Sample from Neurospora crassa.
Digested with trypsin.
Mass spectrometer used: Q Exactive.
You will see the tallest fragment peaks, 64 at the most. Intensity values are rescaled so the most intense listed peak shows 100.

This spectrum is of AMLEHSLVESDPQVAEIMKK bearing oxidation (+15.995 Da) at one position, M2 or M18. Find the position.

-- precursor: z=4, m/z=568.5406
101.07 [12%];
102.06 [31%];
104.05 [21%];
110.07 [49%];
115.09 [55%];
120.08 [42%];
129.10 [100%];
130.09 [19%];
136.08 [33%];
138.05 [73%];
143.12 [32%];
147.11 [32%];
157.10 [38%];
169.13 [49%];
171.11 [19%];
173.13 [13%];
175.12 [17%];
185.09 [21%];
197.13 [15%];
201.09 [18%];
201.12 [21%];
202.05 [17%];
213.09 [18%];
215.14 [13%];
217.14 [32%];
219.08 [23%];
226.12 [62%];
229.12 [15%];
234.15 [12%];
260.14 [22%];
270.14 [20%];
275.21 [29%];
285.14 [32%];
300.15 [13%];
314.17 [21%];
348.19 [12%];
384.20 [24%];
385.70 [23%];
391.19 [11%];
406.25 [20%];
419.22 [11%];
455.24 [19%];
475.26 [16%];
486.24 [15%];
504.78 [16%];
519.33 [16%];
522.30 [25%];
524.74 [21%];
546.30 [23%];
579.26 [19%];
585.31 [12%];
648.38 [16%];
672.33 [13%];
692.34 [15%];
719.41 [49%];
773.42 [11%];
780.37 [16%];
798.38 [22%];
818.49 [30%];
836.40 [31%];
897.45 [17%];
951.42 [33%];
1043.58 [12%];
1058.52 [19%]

Placement on M2 fits y9++ at 522.30, y6 at 719.41 and y7 at 818.49; placement on M18 does not. AM[Oxidation]LEHSLVESDPQVAEIMKK, with M2 as the site.

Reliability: high, 99%
Labelled peaks: 101.07 = imm. Q, 102.06 = imm. E, 104.05 = imm. M, 110.07 = imm. H, 129.10 = y1-H2O, 130.09 = y1-NH3, 147.11 = y1, 219.08 = b2, 275.21 = y2, 300.15 = int(VAE), 314.17 = int(AEI), 406.25 = y3, 519.33 = y4, 522.30 = y9++, 648.38 = y5, 719.41 = y6, 780.37 = b7-H2O, 798.38 = b7, 818.49 = y7, 897.45 = b8